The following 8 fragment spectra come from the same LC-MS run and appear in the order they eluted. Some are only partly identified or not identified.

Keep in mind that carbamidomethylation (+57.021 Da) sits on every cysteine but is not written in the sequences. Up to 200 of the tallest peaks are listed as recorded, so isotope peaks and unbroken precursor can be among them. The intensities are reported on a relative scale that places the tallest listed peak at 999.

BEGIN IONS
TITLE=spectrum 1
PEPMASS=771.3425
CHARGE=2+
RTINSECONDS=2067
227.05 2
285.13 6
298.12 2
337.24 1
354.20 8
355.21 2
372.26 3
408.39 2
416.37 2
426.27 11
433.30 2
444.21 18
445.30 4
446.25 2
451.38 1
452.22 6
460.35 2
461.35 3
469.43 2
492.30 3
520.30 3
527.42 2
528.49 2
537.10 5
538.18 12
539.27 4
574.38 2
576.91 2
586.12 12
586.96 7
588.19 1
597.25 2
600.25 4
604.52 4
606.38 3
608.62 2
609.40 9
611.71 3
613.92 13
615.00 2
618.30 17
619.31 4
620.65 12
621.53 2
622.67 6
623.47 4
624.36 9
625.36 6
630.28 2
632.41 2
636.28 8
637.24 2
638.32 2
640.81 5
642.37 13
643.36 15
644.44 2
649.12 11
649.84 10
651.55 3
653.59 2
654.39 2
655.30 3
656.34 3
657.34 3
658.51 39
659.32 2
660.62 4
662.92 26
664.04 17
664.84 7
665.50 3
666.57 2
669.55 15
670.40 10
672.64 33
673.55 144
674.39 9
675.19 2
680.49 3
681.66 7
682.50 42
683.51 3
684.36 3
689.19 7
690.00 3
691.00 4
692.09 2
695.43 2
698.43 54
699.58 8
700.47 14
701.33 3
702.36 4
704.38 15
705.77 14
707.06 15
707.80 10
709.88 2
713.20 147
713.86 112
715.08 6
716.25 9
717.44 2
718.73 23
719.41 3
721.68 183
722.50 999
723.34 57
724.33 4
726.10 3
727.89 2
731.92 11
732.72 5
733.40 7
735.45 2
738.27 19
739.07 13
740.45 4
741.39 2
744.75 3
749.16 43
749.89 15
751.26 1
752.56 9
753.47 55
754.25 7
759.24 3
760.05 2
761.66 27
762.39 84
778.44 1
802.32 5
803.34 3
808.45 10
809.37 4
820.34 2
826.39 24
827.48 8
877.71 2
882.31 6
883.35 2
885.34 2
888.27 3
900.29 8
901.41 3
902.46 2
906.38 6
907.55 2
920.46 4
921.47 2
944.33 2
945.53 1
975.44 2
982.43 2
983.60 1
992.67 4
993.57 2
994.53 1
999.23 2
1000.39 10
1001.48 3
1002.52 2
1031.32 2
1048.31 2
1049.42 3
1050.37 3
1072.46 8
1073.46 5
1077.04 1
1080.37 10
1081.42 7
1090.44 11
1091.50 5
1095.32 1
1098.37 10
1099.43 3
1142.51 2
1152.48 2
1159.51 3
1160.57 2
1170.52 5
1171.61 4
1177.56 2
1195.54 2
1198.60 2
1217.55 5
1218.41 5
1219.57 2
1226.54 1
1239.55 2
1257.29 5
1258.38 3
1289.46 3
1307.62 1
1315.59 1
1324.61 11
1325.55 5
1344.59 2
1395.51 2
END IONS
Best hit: KRS[Phospho]PS[Phospho]PSPTPEAK (60%); else KRS[Phospho]PSPS[Phospho]PTPEAK (25%); else KRSPS[Phospho]PS[Phospho]PTPEAK (5%)
These differ only in where the modification sits.
Fragment annotation under the best match:
- y8, 826.39
- b11++, 662.92
- y12-H3PO4++, 658.51
- parent-H3PO4++, 722.50
- parent-H2O++, 762.39
- y8 M+1, 827.48

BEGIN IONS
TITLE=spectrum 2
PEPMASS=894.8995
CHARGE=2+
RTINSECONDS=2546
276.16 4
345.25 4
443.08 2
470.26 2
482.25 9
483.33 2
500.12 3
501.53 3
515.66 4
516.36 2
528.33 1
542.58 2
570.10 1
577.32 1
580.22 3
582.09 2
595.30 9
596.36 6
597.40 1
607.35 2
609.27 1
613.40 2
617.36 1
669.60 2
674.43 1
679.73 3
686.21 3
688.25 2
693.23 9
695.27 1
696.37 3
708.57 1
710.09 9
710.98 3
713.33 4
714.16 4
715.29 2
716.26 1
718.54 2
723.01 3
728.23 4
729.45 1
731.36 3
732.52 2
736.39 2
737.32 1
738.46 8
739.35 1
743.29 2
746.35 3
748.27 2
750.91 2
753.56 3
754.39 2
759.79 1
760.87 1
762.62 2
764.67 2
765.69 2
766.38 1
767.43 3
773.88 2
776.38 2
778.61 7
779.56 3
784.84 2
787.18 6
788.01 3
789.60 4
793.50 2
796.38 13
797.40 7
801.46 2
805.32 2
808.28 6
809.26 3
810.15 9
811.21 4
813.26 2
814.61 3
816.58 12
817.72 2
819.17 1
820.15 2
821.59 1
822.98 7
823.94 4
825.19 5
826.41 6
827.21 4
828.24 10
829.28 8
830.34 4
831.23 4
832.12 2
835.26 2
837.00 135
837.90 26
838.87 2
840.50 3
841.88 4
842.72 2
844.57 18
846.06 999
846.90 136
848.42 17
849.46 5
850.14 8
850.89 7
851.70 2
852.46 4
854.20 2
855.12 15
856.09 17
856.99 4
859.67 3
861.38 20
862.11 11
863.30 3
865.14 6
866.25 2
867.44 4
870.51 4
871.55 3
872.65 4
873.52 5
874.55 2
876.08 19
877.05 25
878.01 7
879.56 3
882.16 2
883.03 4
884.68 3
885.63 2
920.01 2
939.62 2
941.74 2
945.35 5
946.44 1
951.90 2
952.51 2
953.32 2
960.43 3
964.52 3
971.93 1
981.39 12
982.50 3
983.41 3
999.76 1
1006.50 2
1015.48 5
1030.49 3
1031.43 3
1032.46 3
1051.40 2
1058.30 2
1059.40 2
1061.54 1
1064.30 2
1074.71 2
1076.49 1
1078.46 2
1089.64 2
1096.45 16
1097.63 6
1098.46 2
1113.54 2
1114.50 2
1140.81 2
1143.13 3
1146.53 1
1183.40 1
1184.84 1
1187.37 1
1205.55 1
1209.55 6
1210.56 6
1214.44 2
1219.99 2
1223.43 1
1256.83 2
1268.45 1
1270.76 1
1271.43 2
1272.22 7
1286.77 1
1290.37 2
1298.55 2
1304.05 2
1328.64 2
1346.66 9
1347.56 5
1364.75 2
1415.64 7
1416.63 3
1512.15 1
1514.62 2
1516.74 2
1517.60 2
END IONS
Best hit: SKEEQELHDIHS[Phospho]TR (40%); else SKEEQELHDIHST[Phospho]R (15%)
These differ only in where the modification sits.
Fragment annotation under the best match:
- parent-H3PO4++, 846.06

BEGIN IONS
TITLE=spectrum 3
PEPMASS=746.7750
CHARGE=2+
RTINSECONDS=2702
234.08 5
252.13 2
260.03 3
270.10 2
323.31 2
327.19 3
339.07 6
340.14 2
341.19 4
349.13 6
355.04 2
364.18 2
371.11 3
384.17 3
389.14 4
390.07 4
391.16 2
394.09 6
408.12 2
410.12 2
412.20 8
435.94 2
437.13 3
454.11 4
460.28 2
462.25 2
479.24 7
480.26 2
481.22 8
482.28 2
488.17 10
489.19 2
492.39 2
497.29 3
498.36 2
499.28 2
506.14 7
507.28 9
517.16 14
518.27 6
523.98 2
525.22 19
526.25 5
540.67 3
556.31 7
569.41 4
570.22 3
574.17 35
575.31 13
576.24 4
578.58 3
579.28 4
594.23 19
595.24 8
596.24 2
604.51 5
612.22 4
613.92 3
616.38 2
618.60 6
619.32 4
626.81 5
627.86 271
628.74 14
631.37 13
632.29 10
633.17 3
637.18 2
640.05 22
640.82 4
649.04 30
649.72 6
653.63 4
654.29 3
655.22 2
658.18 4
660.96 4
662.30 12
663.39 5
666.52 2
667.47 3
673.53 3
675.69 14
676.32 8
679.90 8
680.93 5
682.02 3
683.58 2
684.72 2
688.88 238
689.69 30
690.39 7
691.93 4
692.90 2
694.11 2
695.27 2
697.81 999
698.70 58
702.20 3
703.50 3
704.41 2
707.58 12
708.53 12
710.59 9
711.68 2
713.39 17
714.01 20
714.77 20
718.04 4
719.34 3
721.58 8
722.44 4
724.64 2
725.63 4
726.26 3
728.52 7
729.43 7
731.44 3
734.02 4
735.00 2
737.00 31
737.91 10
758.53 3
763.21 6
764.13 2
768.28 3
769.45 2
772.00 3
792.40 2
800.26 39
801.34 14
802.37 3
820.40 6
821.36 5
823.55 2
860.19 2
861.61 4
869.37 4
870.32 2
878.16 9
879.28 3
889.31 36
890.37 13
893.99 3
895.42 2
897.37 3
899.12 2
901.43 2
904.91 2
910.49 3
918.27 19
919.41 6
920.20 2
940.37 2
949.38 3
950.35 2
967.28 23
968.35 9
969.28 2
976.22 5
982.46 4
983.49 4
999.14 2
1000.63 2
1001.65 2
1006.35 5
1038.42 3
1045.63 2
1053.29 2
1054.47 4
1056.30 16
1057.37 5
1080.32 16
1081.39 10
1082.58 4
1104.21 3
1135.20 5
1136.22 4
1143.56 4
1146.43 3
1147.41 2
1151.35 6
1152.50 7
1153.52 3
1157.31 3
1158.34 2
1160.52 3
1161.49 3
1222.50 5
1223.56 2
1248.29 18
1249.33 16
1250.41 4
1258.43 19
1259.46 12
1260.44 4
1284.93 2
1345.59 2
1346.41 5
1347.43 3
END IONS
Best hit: S[Phospho]APTS[Phospho]PCDQELK (95%)
Fragment annotation:
- y7, 889.31
- y10++, 627.86
- parent-H3PO4++, 697.81
- y7 M+1, 890.37

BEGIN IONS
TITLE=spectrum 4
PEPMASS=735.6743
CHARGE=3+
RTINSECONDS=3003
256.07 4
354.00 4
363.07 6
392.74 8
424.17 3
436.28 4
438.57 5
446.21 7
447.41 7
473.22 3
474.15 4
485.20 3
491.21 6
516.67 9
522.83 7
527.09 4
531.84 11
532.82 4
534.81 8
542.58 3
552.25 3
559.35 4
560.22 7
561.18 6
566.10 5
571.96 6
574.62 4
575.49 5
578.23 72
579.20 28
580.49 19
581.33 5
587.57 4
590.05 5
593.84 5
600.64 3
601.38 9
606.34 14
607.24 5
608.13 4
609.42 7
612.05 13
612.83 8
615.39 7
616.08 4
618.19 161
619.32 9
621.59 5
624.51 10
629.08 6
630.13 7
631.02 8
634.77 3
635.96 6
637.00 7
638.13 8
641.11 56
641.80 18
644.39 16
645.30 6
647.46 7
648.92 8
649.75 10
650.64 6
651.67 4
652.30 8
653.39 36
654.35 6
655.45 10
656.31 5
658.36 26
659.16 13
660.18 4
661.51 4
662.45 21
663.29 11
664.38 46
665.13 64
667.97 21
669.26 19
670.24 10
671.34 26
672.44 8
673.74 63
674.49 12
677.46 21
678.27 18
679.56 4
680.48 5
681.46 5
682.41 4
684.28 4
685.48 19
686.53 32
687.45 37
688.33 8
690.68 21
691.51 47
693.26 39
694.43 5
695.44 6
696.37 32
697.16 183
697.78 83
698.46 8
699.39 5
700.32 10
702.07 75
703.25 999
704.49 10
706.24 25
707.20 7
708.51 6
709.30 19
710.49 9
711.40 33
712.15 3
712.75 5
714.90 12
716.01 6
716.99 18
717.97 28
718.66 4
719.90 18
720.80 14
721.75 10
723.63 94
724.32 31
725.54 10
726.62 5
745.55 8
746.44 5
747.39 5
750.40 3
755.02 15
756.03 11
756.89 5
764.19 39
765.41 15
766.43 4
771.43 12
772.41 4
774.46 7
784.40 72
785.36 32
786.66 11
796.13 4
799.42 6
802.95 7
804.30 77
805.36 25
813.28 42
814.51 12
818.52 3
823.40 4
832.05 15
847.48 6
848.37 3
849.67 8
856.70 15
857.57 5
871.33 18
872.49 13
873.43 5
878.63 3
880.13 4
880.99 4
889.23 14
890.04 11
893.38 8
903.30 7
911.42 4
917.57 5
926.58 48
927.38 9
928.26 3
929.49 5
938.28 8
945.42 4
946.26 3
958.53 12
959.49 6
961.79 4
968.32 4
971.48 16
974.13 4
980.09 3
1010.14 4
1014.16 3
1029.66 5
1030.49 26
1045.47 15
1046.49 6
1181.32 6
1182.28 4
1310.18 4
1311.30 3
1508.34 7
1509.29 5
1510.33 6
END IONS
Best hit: DAS[Phospho]PGRGSHSQSSSPGALTLGR (90%)
Fragment annotation:
- y7, 687.45
- y8, 784.40
- y19++, 926.58
- y19+++, 618.19
- y20+++, 673.74
- y21+++, 697.16
- b6, 664.38
- b14-H3PO4++, 662.45
- a7, 693.26
- parent-H3PO4+++, 703.25
- y7 M+1, 688.33
- y8 M+1, 785.36

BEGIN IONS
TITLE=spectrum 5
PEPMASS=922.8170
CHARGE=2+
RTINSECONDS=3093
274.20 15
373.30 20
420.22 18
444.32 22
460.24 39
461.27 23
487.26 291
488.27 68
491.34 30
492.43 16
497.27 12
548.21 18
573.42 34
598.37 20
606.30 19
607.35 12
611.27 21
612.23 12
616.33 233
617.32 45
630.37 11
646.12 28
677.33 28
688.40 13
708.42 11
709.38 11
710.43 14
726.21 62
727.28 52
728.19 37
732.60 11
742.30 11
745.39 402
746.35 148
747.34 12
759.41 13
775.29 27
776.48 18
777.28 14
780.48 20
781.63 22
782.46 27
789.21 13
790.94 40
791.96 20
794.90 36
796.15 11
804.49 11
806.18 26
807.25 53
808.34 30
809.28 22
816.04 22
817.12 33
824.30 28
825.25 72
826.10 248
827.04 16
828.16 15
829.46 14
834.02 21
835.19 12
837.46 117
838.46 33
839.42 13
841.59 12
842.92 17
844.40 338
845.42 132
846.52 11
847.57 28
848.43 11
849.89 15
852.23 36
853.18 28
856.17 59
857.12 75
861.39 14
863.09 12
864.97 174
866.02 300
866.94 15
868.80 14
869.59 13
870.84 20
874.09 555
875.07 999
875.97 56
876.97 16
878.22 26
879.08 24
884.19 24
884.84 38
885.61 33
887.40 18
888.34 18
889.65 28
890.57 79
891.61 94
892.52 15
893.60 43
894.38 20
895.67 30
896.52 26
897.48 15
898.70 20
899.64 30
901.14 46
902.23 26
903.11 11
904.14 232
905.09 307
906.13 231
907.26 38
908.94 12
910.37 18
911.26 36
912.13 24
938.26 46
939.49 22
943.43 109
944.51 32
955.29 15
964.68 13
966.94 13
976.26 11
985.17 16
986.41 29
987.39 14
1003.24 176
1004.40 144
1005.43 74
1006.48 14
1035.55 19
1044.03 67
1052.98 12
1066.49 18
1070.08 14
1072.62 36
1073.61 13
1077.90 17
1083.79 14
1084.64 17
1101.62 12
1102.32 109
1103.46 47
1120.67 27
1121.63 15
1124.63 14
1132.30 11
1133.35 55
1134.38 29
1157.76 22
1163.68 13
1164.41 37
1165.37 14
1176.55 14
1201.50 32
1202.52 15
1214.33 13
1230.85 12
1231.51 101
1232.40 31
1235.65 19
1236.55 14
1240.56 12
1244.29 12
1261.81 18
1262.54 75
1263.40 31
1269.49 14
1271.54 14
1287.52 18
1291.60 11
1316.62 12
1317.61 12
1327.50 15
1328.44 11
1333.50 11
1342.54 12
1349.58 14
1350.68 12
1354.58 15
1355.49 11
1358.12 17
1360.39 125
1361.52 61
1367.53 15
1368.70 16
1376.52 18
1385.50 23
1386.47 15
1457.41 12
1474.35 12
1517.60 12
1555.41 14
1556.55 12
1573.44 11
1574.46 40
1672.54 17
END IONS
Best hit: S[Phospho]PSSDS[Phospho]WTCADASTGR (55%); else S[Phospho]PSS[Phospho]DSWTCADASTGR (15%); else S[Phospho]PS[Phospho]SDSWTCADASTGR (10%); else SPS[Phospho]SDS[Phospho]WTCADASTGR (5%)
These differ only in where the modification sits.
Fragment annotation under the best match:
- y5, 491.34
- y7, 677.33
- y8, 837.46
- y9, 938.26
- b7-H3PO4, 809.28
- parent-H3PO4++, 874.09
- y8 M+1, 838.46

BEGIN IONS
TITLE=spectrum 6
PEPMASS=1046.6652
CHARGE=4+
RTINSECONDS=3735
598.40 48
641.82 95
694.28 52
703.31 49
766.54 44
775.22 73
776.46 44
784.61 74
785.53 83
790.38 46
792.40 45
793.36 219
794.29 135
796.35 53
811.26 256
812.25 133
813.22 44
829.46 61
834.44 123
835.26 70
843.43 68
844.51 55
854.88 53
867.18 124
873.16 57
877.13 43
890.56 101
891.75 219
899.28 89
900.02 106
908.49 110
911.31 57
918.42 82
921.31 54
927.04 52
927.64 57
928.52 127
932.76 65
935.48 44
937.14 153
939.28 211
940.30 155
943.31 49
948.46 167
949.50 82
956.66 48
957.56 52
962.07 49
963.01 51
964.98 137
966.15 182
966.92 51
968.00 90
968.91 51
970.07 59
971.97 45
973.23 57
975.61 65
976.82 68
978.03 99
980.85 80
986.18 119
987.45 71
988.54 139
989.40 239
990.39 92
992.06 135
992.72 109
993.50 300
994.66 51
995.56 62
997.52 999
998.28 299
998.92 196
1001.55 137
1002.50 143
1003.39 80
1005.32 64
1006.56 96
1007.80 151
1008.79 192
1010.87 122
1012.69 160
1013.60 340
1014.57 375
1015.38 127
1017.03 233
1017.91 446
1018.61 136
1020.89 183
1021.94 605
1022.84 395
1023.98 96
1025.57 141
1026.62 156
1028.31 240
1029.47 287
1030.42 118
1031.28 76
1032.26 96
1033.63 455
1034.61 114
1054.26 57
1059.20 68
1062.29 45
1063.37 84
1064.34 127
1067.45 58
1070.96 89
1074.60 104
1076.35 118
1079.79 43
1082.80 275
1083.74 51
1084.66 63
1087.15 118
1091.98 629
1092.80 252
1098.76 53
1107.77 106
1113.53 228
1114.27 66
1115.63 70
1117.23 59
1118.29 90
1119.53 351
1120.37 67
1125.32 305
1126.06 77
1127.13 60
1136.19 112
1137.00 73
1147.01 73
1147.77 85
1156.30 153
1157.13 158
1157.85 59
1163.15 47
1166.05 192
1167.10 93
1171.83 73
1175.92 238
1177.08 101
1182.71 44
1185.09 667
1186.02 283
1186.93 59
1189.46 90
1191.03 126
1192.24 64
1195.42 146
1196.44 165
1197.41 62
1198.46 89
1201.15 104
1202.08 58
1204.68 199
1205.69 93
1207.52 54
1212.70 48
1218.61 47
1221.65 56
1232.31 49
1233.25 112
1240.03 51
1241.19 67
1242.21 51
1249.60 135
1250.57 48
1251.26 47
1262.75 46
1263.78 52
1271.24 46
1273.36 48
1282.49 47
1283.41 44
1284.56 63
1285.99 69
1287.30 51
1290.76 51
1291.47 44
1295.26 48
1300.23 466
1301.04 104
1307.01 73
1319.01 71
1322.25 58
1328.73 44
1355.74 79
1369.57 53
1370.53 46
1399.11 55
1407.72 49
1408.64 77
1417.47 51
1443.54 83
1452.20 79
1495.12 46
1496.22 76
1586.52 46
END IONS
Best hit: FTGYQTIQQQSSSETEGEGGNTADAS[Phospho]S[Phospho]EEEGDRVEDGK (85%)
Fragment annotation:
- y19++, 1063.37
- y20++, 1091.98
- y22++, 1185.09
- y23++, 1249.60
- y24++, 1300.23
- y28+++, 997.52
- y31+++, 1125.32
- b7, 811.26
- b9, 1067.45
- b22++, 1166.05
- y19-H3PO4++, 1014.57
- b7-H2O or b14++, 793.36
- b8 or y26+++, 939.28
- parent-H3PO4++++, 1021.94
- b7 M+1, 812.25

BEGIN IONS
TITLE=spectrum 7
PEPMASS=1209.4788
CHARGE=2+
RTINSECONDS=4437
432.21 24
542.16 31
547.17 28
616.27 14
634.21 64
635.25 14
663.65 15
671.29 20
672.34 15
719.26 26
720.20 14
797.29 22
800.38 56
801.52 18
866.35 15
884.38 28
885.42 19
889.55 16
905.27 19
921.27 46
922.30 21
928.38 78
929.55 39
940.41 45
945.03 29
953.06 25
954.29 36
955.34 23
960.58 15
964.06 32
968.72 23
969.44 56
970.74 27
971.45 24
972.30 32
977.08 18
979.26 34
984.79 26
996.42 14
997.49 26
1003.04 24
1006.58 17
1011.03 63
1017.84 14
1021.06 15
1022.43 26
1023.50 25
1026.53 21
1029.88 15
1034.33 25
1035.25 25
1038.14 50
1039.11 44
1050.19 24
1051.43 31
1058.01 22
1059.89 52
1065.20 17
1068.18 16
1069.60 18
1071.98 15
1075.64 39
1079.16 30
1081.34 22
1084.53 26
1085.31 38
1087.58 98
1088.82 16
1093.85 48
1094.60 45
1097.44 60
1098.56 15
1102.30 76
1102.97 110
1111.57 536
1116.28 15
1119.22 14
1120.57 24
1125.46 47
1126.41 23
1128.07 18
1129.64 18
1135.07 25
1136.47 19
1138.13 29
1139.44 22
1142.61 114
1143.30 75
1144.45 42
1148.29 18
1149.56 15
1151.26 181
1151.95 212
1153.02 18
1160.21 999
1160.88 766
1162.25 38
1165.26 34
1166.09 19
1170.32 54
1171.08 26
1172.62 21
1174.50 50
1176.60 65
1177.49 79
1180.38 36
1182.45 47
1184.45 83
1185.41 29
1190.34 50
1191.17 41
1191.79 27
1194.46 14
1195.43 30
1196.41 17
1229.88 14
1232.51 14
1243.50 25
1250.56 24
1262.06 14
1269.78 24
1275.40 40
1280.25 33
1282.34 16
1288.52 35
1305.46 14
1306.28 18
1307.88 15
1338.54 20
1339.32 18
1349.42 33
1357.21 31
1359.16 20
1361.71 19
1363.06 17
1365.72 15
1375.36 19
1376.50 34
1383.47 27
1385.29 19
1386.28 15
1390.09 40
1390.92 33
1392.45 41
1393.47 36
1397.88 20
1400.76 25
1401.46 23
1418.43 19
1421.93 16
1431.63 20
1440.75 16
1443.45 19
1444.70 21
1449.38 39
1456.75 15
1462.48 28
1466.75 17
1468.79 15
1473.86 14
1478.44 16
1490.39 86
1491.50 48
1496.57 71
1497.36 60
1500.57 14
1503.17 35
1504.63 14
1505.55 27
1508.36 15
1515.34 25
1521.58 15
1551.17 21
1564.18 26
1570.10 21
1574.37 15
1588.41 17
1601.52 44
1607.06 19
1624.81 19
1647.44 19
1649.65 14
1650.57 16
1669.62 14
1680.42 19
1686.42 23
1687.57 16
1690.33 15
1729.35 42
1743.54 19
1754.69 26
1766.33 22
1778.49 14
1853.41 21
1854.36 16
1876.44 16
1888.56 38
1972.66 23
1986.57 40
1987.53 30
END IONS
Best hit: VAELEEEQS[Phospho]QGSS[Phospho]SYSDWVK (40%); else VAELEEEQS[Phospho]QGSSS[Phospho]YSDWVK (25%); else VAELEEEQSQGS[Phospho]S[Phospho]SYSDWVK (15%); else VAELEEEQSQGS[Phospho]SS[Phospho]YSDWVK (5%)
These differ only in where the modification sits.
Fragment annotation under the best match:
- y3, 432.21
- y4, 547.17
- y5, 634.21
- y6, 797.29
- y7, 884.38
- y8, 1051.43
- y12, 1490.39
- b5, 542.16
- b6, 671.29
- b7, 800.38
- b8, 928.38
- b17, 1986.57
- y8-NH3, 1034.33
- y10-H3PO4, 1097.44
- y10-H2O, 1177.49
- y12-H3PO4, 1392.45
- y13-NH3, 1601.52
- b9-H3PO4, 997.49
- b10-H3PO4, 1125.46
- b11-H3PO4, 1182.45
- b12-H2O, 1349.42
- b17-H3PO4, 1888.56
- y19-H2O++ or y19-NH3++, 1151.26
- parent-H3PO4++, 1160.88
- y5 M+1, 635.25
- b7 M+1, 801.52
- y7 M+1, 885.42
- b8 M+1, 929.55
- y10-H3PO4 M+1, 1098.56
- b10-H3PO4 M+1, 1126.41
- y12-H3PO4 M+1, 1393.47
- y12 M+1, 1491.50

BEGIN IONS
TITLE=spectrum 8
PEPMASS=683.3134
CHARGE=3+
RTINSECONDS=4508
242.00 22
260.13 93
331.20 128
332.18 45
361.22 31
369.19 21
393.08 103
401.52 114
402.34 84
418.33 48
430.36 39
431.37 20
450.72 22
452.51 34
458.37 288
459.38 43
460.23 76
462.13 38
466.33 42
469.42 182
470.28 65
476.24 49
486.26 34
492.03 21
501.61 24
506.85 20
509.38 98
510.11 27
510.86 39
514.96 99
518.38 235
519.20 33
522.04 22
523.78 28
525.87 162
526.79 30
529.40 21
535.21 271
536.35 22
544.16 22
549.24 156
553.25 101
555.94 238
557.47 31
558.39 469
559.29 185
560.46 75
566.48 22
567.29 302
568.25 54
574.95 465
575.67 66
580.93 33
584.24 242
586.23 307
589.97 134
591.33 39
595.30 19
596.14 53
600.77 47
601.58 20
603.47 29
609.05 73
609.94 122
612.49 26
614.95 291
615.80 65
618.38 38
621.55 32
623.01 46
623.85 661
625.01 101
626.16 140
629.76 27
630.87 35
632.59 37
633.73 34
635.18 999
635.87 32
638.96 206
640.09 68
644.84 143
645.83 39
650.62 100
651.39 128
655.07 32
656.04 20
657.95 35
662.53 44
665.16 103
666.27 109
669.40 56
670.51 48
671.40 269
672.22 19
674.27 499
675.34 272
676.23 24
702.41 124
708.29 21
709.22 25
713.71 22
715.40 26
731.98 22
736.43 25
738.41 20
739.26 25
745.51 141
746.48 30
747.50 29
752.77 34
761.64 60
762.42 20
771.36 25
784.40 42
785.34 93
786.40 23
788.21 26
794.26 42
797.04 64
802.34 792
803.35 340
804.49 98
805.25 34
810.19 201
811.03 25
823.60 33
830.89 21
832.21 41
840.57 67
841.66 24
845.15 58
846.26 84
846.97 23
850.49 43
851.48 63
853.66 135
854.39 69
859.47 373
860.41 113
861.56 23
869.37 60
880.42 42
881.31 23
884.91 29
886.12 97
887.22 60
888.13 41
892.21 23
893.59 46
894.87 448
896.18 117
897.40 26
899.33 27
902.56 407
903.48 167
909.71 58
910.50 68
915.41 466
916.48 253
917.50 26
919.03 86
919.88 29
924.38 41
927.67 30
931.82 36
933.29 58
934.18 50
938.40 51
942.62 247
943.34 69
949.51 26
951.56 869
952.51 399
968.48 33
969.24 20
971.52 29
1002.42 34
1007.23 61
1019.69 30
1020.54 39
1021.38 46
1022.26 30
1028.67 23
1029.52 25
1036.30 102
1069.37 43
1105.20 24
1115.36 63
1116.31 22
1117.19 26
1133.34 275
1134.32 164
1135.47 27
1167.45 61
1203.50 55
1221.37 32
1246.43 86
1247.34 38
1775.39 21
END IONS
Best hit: KET[Phospho]S[Phospho]PETSLIQDEVALK (50%); else KETS[Phospho]PETS[Phospho]LIQDEVALK (25%); else KETS[Phospho]PET[Phospho]SLIQDEVALK (20%)
These differ only in where the modification sits.
Fragment annotation under the best match:
- y2, 260.13
- y3, 331.20
- y4, 430.36
- y6, 674.27
- y7, 802.34
- y8, 915.41
- y8++, 458.37
- y9++, 514.96
- y10++, 558.39
- y15++, 896.18
- b6, 832.21
- b7, 933.29
- b9, 1133.34
- b9++, 567.29
- b10, 1246.43
- b10++, 623.85
- b12++, 745.51
- b14++, 859.47
- b15++, 894.87
- b16++, 951.56
- y7-NH3, 785.34
- y10-H2O++, 549.24
- b9-H3PO4++, 518.38
- b10-H3PO4++, 574.95
- b10-H2O++, 614.95
- b11-H3PO4++, 638.96
- b16-H3PO4++, 902.56
- b16-H2O++, 942.62
- b14-H3PO4++ or b13++, 810.19
- parent-H3PO4+++, 650.62
- y6 M+1, 675.34
- y7-NH3 M+1, 786.40
- y7 M+1, 803.35
- y8 M+1, 916.48
- b9 M+1, 1134.32
- b10 M+1, 1247.34

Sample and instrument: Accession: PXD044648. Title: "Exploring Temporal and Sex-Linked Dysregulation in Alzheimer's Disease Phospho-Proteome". The sample is from Mus musculus. Proteins were proteolysed with trypsin. The spectra come from LTQ Orbitrap Elite, and fragmentation was by CID. Expect fragment mass errors of up to 0.5 m/z.